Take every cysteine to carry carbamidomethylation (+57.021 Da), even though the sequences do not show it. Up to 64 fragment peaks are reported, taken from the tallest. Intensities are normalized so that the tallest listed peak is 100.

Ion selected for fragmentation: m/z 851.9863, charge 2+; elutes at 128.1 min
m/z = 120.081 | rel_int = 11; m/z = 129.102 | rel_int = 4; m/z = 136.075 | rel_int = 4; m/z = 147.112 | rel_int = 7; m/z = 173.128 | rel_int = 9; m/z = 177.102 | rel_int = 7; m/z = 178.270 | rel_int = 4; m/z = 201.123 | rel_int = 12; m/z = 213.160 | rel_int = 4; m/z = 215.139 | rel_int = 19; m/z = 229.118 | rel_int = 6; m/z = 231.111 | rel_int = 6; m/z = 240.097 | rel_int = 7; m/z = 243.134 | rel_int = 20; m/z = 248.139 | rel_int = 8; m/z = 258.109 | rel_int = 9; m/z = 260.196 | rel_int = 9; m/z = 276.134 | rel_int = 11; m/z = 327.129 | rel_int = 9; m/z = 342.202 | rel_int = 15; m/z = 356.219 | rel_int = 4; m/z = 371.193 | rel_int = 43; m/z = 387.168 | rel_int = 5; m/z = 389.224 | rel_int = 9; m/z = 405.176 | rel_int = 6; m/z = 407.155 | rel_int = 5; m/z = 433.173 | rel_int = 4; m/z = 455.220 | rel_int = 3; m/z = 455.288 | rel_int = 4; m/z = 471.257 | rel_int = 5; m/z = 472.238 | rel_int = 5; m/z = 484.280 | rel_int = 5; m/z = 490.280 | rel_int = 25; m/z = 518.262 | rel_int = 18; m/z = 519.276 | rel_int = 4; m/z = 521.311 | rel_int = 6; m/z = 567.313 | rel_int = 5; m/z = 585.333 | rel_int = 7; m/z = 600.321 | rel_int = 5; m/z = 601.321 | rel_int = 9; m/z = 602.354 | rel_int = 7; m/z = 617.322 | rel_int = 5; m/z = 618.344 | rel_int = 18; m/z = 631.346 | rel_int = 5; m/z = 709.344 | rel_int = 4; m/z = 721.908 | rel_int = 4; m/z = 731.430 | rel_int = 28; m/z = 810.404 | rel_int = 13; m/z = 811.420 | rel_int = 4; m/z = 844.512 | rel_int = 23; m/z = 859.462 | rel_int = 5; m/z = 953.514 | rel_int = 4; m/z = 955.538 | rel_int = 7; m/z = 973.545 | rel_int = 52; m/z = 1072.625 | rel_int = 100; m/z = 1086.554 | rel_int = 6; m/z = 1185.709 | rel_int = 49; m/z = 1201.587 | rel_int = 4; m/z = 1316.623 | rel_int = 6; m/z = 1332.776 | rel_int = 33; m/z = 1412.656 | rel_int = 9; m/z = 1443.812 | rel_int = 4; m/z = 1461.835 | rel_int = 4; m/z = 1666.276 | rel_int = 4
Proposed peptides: {"LEQFIVELLQTELK": "99%"}
Modifications: none
Molecular formula: C79H131N17O24
Monoisotopic mass: 1701.9553 Da
Share of listed intensity explained: 78%
Bonds covered: 11 of 13
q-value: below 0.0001
Observed mass: 1701.958 Da
Residues the ladder does not order: L1-E2, T11-E12
What each peak is:
m/z = 120.081 | rel_int = 11 | ion = F immonium; m/z = 129.102 | rel_int = 4 | ion = y1-H2O; m/z = 136.075 | rel_int = 4 | ion = ?; m/z = 147.112 | rel_int = 7 | ion = y1; m/z = 173.128 | rel_int = 9 | ion = ?; m/z = 177.102 | rel_int = 7 | ion = ?; m/z = 178.270 | rel_int = 4 | ion = ?; m/z = 201.123 | rel_int = 12 | ion = int(VE-CO); m/z = 213.160 | rel_int = 4 | ion = int(IV); m/z = 215.139 | rel_int = 19 | ion = a2; m/z = 229.118 | rel_int = 6 | ion = int(VE); m/z = 231.111 | rel_int = 6 | ion = ?; m/z = 240.097 | rel_int = 7 | ion = int(EQ-H2O); m/z = 243.134 | rel_int = 20 | ion = b2; m/z = 248.139 | rel_int = 8 | ion = int(QF-CO); m/z = 258.109 | rel_int = 9 | ion = int(EQ); m/z = 260.196 | rel_int = 9 | ion = y2; m/z = 276.134 | rel_int = 11 | ion = int(QF); m/z = 327.129 | rel_int = 9 | ion = ?; m/z = 342.202 | rel_int = 15 | ion = int(IVE); m/z = 356.219 | rel_int = 4 | ion = int(ELL); m/z = 371.193 | rel_int = 43 | ion = b3; m/z = 387.168 | rel_int = 5 | ion = int(EQF-H2O); m/z = 389.224 | rel_int = 9 | ion = ?; m/z = 405.176 | rel_int = 6 | ion = int(EQF); m/z = 407.155 | rel_int = 5 | ion = ?; m/z = 433.173 | rel_int = 4 | ion = ?; m/z = 455.220 | rel_int = 3 | ion = ?; m/z = 455.288 | rel_int = 4 | ion = int(IVEL); m/z = 471.257 | rel_int = 5 | ion = ?; m/z = 472.238 | rel_int = 5 | ion = int(LQTE); m/z = 484.280 | rel_int = 5 | ion = ?; m/z = 490.280 | rel_int = 25 | ion = y4; m/z = 518.262 | rel_int = 18 | ion = b4; m/z = 519.276 | rel_int = 4 | ion = ?; m/z = 521.311 | rel_int = 6 | ion = ?; m/z = 567.313 | rel_int = 5 | ion = ?; m/z = 585.333 | rel_int = 7 | ion = ?; m/z = 600.321 | rel_int = 5 | ion = ?; m/z = 601.321 | rel_int = 9 | ion = y5-NH3; m/z = 602.354 | rel_int = 7 | ion = ?; m/z = 617.322 | rel_int = 5 | ion = ?; m/z = 618.344 | rel_int = 18 | ion = y5; m/z = 631.346 | rel_int = 5 | ion = b5; m/z = 709.344 | rel_int = 4 | ion = ?; m/z = 721.908 | rel_int = 4 | ion = y12-H2O(2+); m/z = 731.430 | rel_int = 28 | ion = y6; m/z = 810.404 | rel_int = 13 | ion = ?; m/z = 811.420 | rel_int = 4 | ion = ?; m/z = 844.512 | rel_int = 23 | ion = y7; m/z = 859.462 | rel_int = 5 | ion = b7; m/z = 953.514 | rel_int = 4 | ion = ?; m/z = 955.538 | rel_int = 7 | ion = y8-H2O; m/z = 973.545 | rel_int = 52 | ion = y8; m/z = 1072.625 | rel_int = 100 | ion = y9; m/z = 1086.554 | rel_int = 6 | ion = ?; m/z = 1185.709 | rel_int = 49 | ion = y10; m/z = 1201.587 | rel_int = 4 | ion = ?; m/z = 1316.623 | rel_int = 6 | ion = ?; m/z = 1332.776 | rel_int = 33 | ion = y11; m/z = 1412.656 | rel_int = 9 | ion = ?; m/z = 1443.812 | rel_int = 4 | ion = y12-NH3; m/z = 1461.835 | rel_int = 4 | ion = ?; m/z = 1666.276 | rel_int = 4 | ion = ?

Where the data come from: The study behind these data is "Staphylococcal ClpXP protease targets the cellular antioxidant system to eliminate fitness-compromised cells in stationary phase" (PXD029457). The sample was sourced from Staphylococcus aureus. The study asks how Staphylococcus aureus maintains population fitness in stationary phase after growth with excess glucose, proposing that acetate-induced protein damage triggers ClpXP-dependent cell death by degrading antioxidant capacity. Proteomes of a clpP mutant and wild type were compared in stationary phase, with three biological replicates per group. Peptides were produced with trypsin as the protease. Instrument used: Orbitrap Fusion Lumos.